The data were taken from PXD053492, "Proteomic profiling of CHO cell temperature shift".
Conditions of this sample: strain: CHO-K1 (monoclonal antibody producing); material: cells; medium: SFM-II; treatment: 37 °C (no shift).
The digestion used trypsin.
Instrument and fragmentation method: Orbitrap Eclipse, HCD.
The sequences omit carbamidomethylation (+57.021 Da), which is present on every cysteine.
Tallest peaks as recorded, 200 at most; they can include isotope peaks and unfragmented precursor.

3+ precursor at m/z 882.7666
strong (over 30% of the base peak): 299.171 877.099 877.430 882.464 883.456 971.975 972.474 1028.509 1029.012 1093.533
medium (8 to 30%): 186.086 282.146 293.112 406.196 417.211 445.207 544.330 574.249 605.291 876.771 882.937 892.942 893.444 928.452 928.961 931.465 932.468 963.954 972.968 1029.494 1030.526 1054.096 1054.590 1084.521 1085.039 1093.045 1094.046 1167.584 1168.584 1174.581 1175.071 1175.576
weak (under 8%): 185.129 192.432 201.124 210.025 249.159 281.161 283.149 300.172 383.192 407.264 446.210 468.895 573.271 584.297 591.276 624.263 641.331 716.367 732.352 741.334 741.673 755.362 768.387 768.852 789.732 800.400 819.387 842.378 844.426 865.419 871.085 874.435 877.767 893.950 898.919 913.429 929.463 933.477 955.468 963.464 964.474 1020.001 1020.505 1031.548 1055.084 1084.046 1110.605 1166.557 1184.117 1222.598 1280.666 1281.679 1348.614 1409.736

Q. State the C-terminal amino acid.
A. K = lysine.

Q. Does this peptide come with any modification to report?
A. No.

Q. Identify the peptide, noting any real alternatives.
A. QGLYELSANNFELHVSQGDHFIK - firm

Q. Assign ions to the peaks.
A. 407.264 = y(3); 544.330 = y(4); 716.367 = y(6); 844.426 = y(7); 931.465 = y(8); 1030.526 = y(9); 1167.584 = y(10); 584.297 = y(10)^2+; 1280.666 = y(11); 1409.736 = y(12); 892.942 = y(15)^2+; 928.452 = y(16)^2+; 971.975 = y(17)^2+; 1028.509 = y(18)^2+; 1093.045 = y(19)^2+; 1174.581 = y(20)^2+; 186.086 = b(2); 299.171 = b(3); 591.276 = b(5); 641.331 = y(5)-H2O; 963.464 = y(17)-NH3^2+; 1020.001 = y(18)-NH3^2+; 1084.046 = y(19)-H2O^2+; 1084.521 = y(19)-NH3^2+; 1222.598 = y(21)-NH3^2+; 281.161 = b(3)-H2O; 282.146 = b(3)-NH3; 445.207 = b(4)-NH3; 573.271 = b(5)-H2O; 574.249 = b(5)-NH3; 1348.614 = b(12)-H2O; 876.771 = p-H2O^3+; 201.124 = int LS; 293.112 = int YE; 406.196 = int LYE; 283.149 = b(3)-NH3 iso1; 300.172 = b(3) iso1; 446.210 = b(4)-NH3 iso1; 877.099 = p-H2O^3+ iso1; 877.430 = p-H2O^3+ iso2; 877.767 = p-H2O^3+ iso3; 893.444 = y(15)^2+ iso1; 893.950 = y(15)^2+ iso2; 928.961 = y(16)^2+ iso1; 929.463 = y(16)^2+ iso2; 932.468 = y(8) iso1; 933.477 = y(8) iso2; 972.474 = y(17)^2+ iso1; 972.968 = y(17)^2+ iso2; 1020.505 = y(18)-NH3^2+ iso1; 1029.012 = y(18)^2+ iso1; 1168.584 = y(10) iso1; 1281.679 = y(11) iso1